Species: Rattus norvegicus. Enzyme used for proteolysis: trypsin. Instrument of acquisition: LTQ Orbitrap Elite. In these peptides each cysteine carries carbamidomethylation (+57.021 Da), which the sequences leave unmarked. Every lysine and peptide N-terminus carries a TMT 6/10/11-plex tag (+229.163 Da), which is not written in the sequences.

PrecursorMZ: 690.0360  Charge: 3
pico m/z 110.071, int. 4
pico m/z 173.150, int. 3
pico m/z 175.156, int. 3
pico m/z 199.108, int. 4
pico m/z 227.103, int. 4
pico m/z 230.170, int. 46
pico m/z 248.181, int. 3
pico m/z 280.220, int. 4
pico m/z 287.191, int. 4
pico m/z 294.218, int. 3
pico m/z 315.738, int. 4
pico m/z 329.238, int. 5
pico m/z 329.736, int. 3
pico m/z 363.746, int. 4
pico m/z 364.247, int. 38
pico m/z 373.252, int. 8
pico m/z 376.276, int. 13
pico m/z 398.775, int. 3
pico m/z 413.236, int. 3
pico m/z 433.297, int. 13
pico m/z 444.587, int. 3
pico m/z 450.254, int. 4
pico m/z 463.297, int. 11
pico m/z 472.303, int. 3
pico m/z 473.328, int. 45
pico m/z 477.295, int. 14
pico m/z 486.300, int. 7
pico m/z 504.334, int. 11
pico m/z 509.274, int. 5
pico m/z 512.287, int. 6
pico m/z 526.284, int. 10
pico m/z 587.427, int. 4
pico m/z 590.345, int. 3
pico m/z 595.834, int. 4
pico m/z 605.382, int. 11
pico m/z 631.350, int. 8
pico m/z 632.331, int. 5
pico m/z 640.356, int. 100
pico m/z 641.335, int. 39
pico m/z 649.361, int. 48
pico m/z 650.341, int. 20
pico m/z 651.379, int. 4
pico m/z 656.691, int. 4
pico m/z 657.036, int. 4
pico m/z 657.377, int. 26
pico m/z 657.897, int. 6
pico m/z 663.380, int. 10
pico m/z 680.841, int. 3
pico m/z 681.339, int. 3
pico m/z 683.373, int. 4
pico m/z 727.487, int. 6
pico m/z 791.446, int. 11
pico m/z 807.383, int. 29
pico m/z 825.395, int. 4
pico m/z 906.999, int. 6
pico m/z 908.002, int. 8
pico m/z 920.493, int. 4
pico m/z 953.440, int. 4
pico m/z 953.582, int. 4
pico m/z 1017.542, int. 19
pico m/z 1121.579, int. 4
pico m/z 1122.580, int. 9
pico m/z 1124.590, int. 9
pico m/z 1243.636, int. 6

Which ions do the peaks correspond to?
  376.276 y1 +K
  433.297 y2 +G
  504.334 y3 +A
  605.382 y4 +T
  791.446 y6 +GE
  920.493 y7 +E
  1017.542 y8 +P
  509.274 y8++
  1243.636 y10 +PE
  587.427 b1 +K
  294.218 b1++
  329.736 b2++ +A
  413.236 b3++ +S(ph)
  526.284 b5++ +PE
  727.487 b3-H3PO4
  364.247 b3-H3PO4++
  953.582 b5-H3PO4
  477.295 b5-H3PO4++
  590.345 b7-H3PO4++
  683.373 b9-H3PO4++
  657.377 parent-H3PO4+++
  230.170 tag ion

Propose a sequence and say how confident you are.
KAS(ph)PEPEGETAGK
Estimated confidence: 99%

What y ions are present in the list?
y1, y2, y3, y4, y6, y7, y8 and y10.

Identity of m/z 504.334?
Identity of m/z 504.334: y3 - the last 3 residues (AGK), charge 1+.

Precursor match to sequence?
From the calculated m/z, 690.0359, an error of +0.2 ppm follows.